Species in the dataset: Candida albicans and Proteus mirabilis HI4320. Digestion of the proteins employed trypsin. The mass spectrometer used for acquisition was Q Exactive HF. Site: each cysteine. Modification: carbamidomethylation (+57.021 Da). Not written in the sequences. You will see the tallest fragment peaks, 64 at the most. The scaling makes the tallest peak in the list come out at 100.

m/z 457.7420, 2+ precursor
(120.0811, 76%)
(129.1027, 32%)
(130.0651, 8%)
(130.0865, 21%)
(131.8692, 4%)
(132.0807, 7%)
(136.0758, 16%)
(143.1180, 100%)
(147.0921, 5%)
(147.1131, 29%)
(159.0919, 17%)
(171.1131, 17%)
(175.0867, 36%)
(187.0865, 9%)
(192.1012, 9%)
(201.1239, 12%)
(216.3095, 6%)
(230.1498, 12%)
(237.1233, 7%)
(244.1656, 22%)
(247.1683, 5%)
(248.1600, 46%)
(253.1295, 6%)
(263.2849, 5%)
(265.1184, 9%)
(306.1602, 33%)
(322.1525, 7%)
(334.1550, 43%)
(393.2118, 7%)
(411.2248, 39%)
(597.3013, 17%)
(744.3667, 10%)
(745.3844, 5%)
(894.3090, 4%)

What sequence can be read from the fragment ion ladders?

At charge 2+, a precursor m/z of 457.7420 gives a neutral mass of 913.469 Da.

y series read C-terminus first; origin at water plus a proton (19.018):
y1 147.1131: +128.0953 = K
y2 248.1600: +101.0469 = T
y3 411.2248: +163.0648 = Y
y4 597.3013: +186.0765 = W
y5 744.3667: +147.0654 = F
From the last y ion to the whole peptide (MH+): 170.11 = a gap that could be A + V, or G + L/I

The steps fix {170.11}FWYTK, where a mass stands for residues that they leave open.

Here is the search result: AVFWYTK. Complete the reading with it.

170.11 Da is AV, whose residues add up to 170.106.
Its calculated mass is 913.470 Da, and the precursor gives 913.469.

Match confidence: 99%
Peaks accounted for:
147.11,y1+
248.16,y2+
411.22,y3+
597.30,y4+
744.37,y5+
171.11,b2+
129.10,y1-H2O+
130.09,y1-NH3+
230.15,y2-H2O+
393.21,y3-H2O+
143.12,a2+
237.12,internal YT-CO
265.12,internal YT
306.16,internal FW-CO
334.16,internal FW
120.08,imm F
136.08,imm Y
159.09,imm W